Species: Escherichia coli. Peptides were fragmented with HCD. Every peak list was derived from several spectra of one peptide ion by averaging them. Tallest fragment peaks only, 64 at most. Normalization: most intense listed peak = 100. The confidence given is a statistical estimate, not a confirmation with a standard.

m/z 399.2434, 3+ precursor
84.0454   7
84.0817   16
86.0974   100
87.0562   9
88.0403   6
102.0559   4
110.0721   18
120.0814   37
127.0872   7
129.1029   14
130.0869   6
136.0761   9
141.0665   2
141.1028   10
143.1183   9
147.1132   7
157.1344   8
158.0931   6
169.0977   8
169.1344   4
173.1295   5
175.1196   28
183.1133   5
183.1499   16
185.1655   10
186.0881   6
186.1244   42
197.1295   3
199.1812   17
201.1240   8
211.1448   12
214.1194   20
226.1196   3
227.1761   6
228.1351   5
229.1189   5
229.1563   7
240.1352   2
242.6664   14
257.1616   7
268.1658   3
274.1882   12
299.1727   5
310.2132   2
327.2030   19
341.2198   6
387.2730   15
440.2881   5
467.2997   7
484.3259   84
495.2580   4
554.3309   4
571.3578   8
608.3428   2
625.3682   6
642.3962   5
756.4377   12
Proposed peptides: {"NVLINASPIVR": 0.99}
Molecular formula: C53H94N16O15; Calculated mass: 1194.7085 Da; Explained intensity: 68%; Cleavages seen: 9 of 10; From protein: Low specificity L-threonine aldolase (ltaE, P75823); Species: Escherichia coli
Matched peaks:
  86.0974 imm L/I
  484.3259 y4
  186.1244 a2
  175.1196 y1
  214.1194 b2
  327.2030 b3
  199.1812 LI-CO internal
  183.1499 PI-CO internal
  387.2730 y3
  242.6664 y4(2+)
  211.1448 PI internal
  756.4377 y7
  274.1882 y2
  87.0562 a1
  571.3578 y5
  257.1616 y2-NH3
  467.2997 y4-NH3
  186.0881 NA internal
  227.1761 LI internal
  341.2198 LIN internal
  625.3682 b6
  158.0931 y1-NH3
  228.1351 IN internal
  440.2881 b4
  642.3962 y6
  299.1727 INA internal
  554.3309 b5
  310.2132 PIV internal
  608.3428 b6-NH3